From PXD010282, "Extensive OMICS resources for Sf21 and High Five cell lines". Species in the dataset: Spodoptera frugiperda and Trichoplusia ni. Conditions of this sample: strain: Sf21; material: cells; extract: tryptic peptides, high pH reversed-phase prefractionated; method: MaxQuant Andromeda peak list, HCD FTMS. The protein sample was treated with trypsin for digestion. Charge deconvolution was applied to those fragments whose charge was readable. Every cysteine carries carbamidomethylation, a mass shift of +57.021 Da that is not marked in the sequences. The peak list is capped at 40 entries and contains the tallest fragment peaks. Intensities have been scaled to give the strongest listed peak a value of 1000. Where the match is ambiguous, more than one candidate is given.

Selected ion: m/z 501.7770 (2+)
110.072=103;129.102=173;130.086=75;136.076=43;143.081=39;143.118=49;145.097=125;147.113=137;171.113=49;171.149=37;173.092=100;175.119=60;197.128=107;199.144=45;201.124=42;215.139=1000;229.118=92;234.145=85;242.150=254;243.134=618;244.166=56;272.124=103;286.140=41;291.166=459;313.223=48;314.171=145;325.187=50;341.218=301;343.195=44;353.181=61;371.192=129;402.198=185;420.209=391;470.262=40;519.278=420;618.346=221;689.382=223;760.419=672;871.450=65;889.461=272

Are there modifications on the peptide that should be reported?
No, none.

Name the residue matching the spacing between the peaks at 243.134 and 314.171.
The match is alanine (A): gap 71.037, residue mass 71.037.

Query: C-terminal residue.
Lysine, written K.

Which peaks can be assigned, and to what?
| m/z | ion |
|---|---|
| 215.14 | a2+ |
| 760.42 | y8+ |
| 243.13 | b2+ |
| 291.17 | y3+ |
| 519.28 | y5+ |
| 420.21 | y4+ |
| 341.22 | AAVV internal |
| 889.46 | y9+ |
| 242.15 | AAV internal |
| 689.38 | y7+ |
| 618.35 | y6+ |
| 402.20 | y4-H2O+ |
| 129.10 | y1-H2O+ |
| 314.17 | b3+ |
| 147.11 | y1+ |
| 371.19 | EAAV internal |
| 272.12 | EAA internal |
| 229.12 | VE internal |
| 234.15 | y2+ |
| 130.09 | y1-NH3+ |
| 871.45 | y9-H2O+ |
| 171.11 | AV internal |
| 143.12 | AV-CO internal |
| 199.14 | VV internal |
| 201.12 | VE-CO internal |
| 286.14 | VEG internal |
| 143.08 | AA internal |
| 171.15 | VV-CO internal |

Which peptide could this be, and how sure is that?
IEAAVVEGSK - near certain

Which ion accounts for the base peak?
The ion a2+ gives the peak at m/z 215.139; it corresponds to the first 2 residues (IE), charge 1+, minus CO.

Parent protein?
SFRICE_001295 (SFRICE_001295, A0A2H1V996, Spodoptera frugiperda), residues 244 to 253; it is shared, with other genes numbering 2.

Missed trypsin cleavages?
It has none.

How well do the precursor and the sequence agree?
Error +0.1 ppm vs. calculated m/z 501.7769.